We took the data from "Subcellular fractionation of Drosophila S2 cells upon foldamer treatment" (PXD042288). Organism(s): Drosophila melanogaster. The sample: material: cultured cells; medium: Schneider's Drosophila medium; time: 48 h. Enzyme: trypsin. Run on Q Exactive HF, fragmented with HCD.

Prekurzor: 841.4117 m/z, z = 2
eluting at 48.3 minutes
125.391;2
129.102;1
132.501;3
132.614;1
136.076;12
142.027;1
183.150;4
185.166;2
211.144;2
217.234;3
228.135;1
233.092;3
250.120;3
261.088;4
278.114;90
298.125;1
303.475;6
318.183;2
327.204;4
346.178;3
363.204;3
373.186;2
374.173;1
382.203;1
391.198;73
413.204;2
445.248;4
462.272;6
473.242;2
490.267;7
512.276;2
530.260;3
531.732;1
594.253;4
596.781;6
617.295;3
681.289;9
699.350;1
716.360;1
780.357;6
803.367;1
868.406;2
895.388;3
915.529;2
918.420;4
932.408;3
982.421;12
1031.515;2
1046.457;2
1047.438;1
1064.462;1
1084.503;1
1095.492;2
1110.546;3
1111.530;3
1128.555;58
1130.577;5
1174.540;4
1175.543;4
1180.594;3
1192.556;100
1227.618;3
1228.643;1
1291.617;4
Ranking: {"YNLVPISDVSGM[Oxidation]ENK": 0.99}
Explained intensity: 87%; Bond coverage: 9 of 14; Source protein: Replication protein A 70 kDa DNA-binding subunit (RPA1, Q24492); Position in protein: 284-298; Organism: Drosophila melanogaster; Stretches of unproven order: Y1-N2, G11-K15
What each peak is:
125.391;2 = n/a
129.102;1 = y1-18
132.501;3 = n/a
132.614;1 = n/a
136.076;12 = Imm-Y
142.027;1 = n/a
183.150;4 = PI-28 internal
185.166;2 = n/a
211.144;2 = PI internal
217.234;3 = n/a
228.135;1 = NL internal
233.092;3 = n/a
250.120;3 = a2
261.088;4 = b2-17
278.114;90 = b2
298.125;1 = n/a
303.475;6 = n/a
318.183;2 = n/a
327.204;4 = NLV internal
346.178;3 = n/a
363.204;3 = a3
373.186;2 = b3-18
374.173;1 = b3-17
382.203;1 = n/a
391.198;73 = b3
413.204;2 = PISD internal
445.248;4 = n/a
462.272;6 = a4
473.242;2 = b4-17
490.267;7 = b4
512.276;2 = PISDV internal
530.260;3 = y5-64
531.732;1 = n/a
594.253;4 = y5
596.781;6 = y11^2
617.295;3 = y6-64
681.289;9 = y6
699.350;1 = n/a
716.360;1 = y7-64
780.357;6 = y7
803.367;1 = n/a
868.406;2 = n/a
895.388;3 = y8
915.529;2 = n/a
918.420;4 = y9-64
932.408;3 = n/a
982.421;12 = y9
1031.515;2 = n/a
1046.457;2 = n/a
1047.438;1 = n/a
1064.462;1 = n/a
1084.503;1 = n/a
1095.492;2 = y10
1110.546;3 = n/a
1111.530;3 = n/a
1128.555;58 = b11-17
1130.577;5 = n/a
1174.540;4 = y11-18
1175.543;4 = y11-18 M+1
1180.594;3 = n/a
1192.556;100 = y11
1227.618;3 = y12-64
1228.643;1 = n/a
1291.617;4 = y12